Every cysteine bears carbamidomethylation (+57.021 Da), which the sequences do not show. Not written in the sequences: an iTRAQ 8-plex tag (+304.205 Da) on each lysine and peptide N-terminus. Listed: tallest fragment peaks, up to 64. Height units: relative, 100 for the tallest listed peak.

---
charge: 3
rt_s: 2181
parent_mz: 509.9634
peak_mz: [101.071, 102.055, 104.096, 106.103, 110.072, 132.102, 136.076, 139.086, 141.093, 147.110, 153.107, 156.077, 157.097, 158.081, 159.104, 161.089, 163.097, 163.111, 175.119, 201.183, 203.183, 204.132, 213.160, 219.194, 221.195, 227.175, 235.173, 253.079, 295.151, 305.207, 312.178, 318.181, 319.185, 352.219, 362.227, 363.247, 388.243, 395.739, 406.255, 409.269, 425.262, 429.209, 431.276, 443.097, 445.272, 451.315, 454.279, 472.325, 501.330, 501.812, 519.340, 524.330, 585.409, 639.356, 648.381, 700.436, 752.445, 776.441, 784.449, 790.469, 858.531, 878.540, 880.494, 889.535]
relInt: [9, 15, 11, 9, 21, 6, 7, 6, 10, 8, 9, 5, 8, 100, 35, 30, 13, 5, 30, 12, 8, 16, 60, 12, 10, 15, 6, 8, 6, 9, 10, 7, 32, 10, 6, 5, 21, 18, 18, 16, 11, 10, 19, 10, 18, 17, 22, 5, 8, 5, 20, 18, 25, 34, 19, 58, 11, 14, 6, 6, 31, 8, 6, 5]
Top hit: TLEQIDVIHR
How sure: high
Chemical formula: C60[13C]7H114N19[15N]O20; Explained intensity: 25%; Protein match: Dipeptidase (C7M84_020850, A0A3R7P503); Species: Penaeus vannamei; Neutral mass: 1526.868 Da; Peptide ends: one end was not made by the enzyme
Assigned peaks: y5 at 639.356, y1 at 175.119, immonium H at 110.072, b2 at 519.340, b3 at 648.381, y4 at 524.330, b1 at 406.255, immonium E at 102.055, b4 at 776.441, y3 at 425.262, y6 at 752.445, y2 at 312.178, immonium Q at 101.071, b2-H2O at 501.330, y7 at 880.494, y2-NH3 at 295.151, b5 at 889.535

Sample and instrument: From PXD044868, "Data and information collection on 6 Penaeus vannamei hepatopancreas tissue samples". The sample comes from Penaeus vannamei. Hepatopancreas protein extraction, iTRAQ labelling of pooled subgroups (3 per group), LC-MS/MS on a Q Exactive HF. Sample details: material: hepatopancreas; treatment: white spot syndrome virus infection; time: 12 h post infection. The peptides result from digestion with trypsin. Instrument of acquisition: Q Exactive HF.